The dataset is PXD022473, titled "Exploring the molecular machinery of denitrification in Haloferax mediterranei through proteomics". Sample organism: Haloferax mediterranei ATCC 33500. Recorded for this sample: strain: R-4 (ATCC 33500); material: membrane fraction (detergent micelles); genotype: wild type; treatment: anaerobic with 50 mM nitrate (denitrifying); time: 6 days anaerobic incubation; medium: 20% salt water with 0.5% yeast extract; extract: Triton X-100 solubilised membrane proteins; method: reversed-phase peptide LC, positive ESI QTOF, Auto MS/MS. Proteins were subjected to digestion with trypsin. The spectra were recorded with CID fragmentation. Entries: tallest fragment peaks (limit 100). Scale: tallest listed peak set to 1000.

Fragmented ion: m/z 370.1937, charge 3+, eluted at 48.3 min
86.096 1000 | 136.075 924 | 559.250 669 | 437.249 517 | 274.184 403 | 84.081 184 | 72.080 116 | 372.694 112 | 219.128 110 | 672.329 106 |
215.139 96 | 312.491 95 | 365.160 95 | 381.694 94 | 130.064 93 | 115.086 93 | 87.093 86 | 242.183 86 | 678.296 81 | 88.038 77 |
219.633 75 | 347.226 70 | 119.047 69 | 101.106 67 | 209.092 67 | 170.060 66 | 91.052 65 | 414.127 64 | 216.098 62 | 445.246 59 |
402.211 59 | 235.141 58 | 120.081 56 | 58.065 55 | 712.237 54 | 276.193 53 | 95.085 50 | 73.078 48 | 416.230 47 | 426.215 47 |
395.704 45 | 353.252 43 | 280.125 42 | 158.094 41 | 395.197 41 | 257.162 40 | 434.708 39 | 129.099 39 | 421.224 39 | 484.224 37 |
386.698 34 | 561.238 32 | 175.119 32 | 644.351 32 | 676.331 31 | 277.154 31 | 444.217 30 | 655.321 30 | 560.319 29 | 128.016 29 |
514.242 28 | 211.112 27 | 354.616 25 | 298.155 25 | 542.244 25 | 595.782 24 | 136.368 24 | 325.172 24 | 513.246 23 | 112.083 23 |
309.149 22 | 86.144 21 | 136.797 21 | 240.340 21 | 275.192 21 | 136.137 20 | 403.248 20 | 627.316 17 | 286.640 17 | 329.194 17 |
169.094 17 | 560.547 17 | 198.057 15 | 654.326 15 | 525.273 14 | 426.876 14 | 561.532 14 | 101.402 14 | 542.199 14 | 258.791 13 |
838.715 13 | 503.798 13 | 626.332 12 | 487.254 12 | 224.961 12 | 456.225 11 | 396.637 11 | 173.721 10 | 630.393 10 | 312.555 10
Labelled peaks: 72.080 is immonium V, 84.081 is immonium K-NH3, 86.096 is immonium L/I, 88.038 is immonium D, 101.106 is a_1, 136.075 is immonium Y, 158.094 is b_2(2+), 175.119 is y_1, 219.128 is y_3(2+), 257.162 is y_2-NH3, 274.184 is y_2, 277.154 is internal-LY, 280.125 is b_4(2+), 298.155 is b_2-NH3, 416.230 is a_3, 426.215 is b_3-H2O, 437.249 is y_3, 444.217 is b_3, 559.250 is b_4, 654.326 is b_5-H2O, 655.321 is b_5-NH3, 672.329 is b_5
Candidate: KWEDLYVR
Probability correct: 85%
Modified residues: none
Formula: C52H77N13O14
Calculated monoisotopic mass: 1107.5713 Da
Intensity explained: 60%
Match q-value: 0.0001
Protein match: Uncharacterized protein (HFX_0813, I3R2S5)
Taxon: Haloferax mediterranei